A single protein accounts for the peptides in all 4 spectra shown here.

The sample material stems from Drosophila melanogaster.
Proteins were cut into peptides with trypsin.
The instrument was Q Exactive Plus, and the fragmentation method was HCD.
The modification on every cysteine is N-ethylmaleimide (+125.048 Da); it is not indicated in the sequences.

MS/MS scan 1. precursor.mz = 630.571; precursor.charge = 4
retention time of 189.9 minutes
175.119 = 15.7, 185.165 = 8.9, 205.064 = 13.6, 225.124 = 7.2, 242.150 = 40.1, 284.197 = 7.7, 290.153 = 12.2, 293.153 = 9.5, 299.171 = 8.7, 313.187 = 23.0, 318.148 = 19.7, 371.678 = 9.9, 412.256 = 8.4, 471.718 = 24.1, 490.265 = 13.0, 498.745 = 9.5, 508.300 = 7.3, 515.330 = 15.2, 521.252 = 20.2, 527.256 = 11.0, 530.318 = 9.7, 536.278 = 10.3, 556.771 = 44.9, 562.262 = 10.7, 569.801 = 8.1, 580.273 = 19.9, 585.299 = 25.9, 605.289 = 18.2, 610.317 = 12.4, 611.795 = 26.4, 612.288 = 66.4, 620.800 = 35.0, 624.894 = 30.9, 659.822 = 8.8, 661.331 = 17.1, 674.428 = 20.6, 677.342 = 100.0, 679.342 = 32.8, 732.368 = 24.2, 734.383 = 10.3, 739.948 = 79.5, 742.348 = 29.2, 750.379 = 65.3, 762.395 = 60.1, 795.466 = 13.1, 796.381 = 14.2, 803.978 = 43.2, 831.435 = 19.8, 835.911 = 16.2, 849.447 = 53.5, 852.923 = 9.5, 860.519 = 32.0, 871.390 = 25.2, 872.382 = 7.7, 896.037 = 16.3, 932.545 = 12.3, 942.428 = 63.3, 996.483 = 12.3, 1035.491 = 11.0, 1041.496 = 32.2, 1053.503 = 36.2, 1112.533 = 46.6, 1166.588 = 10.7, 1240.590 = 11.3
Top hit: EAEHLVAVM[Oxidation]GIIQAVAEHDEVSR [confident]
Matched peaks: 175.12 = y1 | 205.06 = internal M[Oxidation]G | 242.15 = internal IQ | 284.20 = internal LVA | 299.17 = internal QAV | 313.19 = internal IQA | 318.15 = internal AVM[Oxidation] | 371.68 = y6++ | 412.26 = internal GIIQ | 471.72 = y8++ | 490.27 = y4 | 498.75 = b9++ | 521.25 = y9++ | 527.26 = b10++ | 556.77 = y10++ | 562.26 = b5-H2O | 580.27 = b5 | 605.29 = y5 | 611.80 = y11-H2O++ | 612.29 = y11-NH3++ | 620.80 = y11++ | 661.33 = b6-H2O | 677.34 = y12++ | 679.34 = b6 | 732.37 = b7-H2O | 742.35 = y6 | 750.38 = b7 | 762.40 = y14++ | 831.44 = b8-H2O | 835.91 = y15++ | 849.45 = b8 | 871.39 = y7 | 942.43 = y8 | 996.48 = b9 | 1035.49 = b10-H2O | 1041.50 = y9 | 1053.50 = b10 | 1112.53 = y10 | 1166.59 = b11 | 1240.59 = y11

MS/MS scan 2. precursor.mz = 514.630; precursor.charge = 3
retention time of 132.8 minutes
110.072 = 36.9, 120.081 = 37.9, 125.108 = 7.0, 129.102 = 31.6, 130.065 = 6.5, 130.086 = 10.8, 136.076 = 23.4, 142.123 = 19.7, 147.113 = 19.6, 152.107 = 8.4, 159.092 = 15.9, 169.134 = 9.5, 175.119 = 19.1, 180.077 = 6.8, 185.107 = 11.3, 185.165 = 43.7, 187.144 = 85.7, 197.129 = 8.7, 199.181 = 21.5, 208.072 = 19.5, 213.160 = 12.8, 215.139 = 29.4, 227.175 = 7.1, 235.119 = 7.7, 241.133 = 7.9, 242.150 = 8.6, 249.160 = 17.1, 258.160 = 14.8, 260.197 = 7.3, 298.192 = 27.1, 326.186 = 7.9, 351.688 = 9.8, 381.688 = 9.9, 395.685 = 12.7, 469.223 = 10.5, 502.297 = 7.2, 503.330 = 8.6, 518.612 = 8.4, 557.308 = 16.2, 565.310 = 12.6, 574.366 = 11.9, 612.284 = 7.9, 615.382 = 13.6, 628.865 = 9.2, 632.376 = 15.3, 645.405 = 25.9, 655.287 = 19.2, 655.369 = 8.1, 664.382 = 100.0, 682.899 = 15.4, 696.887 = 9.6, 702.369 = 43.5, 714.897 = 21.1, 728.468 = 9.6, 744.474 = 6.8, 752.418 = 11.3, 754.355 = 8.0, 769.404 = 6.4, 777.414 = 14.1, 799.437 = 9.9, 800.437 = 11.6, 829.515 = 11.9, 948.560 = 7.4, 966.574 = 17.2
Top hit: LTTIM[Oxidation]HTILNQLK [confident]
Matched peaks: 110.07 = imm. H | 129.10 = y1-H2O | 130.09 = y1-NH3 | 147.11 = y1 | 187.14 = a2 | 197.13 = b2-H2O | 215.14 = b2 | 260.20 = y2 | 502.30 = y4 | 557.31 = y9++ | 615.38 = y5 | 655.37 = y11-H2O++ | 682.90 = y12-CH4SO++ | 714.90 = y12++ | 728.47 = y6 | 829.52 = y7 | 948.56 = y8-H2O | 966.57 = y8
Looks chimeric with: LVWVPHENQGFVAASIKR (4+, m/z 513.53): 175.12 = y1 | 213.16 = b2 | 503.33 = y4 | 574.37 = y5 | 645.41 = y6 | 744.47 = y7

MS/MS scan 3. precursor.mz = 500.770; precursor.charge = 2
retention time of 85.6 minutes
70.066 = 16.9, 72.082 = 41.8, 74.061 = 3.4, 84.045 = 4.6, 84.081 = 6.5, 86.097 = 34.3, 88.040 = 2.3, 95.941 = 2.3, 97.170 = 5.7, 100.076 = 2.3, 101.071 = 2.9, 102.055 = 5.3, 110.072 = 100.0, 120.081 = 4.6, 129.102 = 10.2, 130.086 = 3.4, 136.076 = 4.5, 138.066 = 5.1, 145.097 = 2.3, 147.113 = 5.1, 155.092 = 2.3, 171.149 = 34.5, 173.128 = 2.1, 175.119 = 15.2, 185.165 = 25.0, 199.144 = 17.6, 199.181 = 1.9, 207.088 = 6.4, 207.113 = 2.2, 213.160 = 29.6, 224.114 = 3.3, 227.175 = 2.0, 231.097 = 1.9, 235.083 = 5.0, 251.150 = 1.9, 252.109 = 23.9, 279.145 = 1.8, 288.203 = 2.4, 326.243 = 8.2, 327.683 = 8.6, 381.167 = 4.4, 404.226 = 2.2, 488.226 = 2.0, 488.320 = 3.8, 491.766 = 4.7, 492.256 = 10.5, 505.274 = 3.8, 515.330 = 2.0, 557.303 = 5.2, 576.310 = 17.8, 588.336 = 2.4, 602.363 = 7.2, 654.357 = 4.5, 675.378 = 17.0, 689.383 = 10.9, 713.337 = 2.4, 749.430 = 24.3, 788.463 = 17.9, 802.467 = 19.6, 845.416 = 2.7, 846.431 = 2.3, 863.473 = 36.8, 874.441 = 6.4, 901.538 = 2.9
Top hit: HNFSNLLR [confident]
Matched peaks: 86.10 = imm. L/I | 110.07 = imm. H | 120.08 = imm. F | 175.12 = y1 | 199.18 = internal LL-CO | 224.11 = a2 | 227.18 = internal LL | 235.08 = b2-NH3 | 252.11 = b2 | 288.20 = y2 | 381.17 = b3-H2O | 491.77 = precursor-H2O++ | 492.26 = precursor-NH3++ | 515.33 = y4 | 602.36 = y5 | 713.34 = b6 | 749.43 = y6 | 863.47 = y7
Looks chimeric with: VVLTEQIAK (2+, m/z 500.81): 147.11 = y1 | 199.14 = b2 | 588.34 = y5 | 689.38 = y6 | 802.47 = y7 | 901.54 = y8

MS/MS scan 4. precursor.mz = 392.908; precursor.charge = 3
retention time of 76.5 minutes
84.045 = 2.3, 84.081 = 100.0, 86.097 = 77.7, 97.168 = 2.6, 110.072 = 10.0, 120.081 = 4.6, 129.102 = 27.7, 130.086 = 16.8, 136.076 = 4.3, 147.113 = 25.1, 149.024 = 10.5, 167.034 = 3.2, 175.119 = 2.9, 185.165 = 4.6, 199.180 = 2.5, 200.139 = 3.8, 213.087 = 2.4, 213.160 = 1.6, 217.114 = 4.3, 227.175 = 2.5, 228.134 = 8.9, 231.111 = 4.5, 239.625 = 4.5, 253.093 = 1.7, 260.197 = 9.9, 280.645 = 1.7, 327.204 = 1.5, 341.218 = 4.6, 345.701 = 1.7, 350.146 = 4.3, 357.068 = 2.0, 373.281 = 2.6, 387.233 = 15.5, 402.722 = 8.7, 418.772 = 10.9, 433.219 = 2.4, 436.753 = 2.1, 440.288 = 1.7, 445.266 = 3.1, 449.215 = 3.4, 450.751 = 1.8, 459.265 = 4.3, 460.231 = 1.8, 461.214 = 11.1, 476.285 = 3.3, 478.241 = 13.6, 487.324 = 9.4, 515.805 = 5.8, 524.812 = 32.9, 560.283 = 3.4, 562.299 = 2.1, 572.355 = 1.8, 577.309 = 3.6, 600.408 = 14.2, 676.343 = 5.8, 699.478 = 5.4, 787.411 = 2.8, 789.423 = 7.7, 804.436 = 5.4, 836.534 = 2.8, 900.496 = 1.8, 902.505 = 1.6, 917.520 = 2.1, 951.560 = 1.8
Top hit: KPDHVLNIIK [confident]
Matched peaks: 84.08 = imm. K-NH3 | 86.10 = imm. L/I | 110.07 = imm. H | 129.10 = y1-H2O | 130.09 = y1-NH3 | 147.11 = y1 | 185.17 = internal VL-CO | 199.18 = internal II-CO | 200.14 = internal LN-CO | 213.09 = internal PD | 213.16 = internal VL | 227.18 = internal II | 228.13 = internal LN | 231.11 = b4-NH3++ | 239.63 = b4++ | 253.09 = internal DH | 260.20 = y2 | 280.65 = b5-NH3++ | 327.20 = internal VLN | 341.22 = internal LNI | 345.70 = b6++ | 350.15 = internal PDH | 373.28 = y3 | 387.23 = precursor-NH3+++ | 402.72 = b7++ | 418.77 = y7++ | 440.29 = internal VLNI | 449.22 = internal PDHV | 450.75 = b8-NH3++ | 459.27 = b8++ | 460.23 = b4-H2O | 461.21 = b4-NH3 | 476.29 = y8++ | 478.24 = b4 | 487.32 = y4 | 515.81 = b9++ | 524.81 = y9++ | 560.28 = b5-NH3 | 562.30 = internal PDHVL | 577.31 = b5 | 600.41 = y5 | 676.34 = internal PDHVLN | 699.48 = y6 | 787.41 = b7-NH3 | 804.44 = b7 | 836.53 = y7 | 900.50 = b8-NH3 | 917.52 = b8 | 951.56 = y8

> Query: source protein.
Nuclear pore complex protein Nup205 (Nup205, Q8IQV9).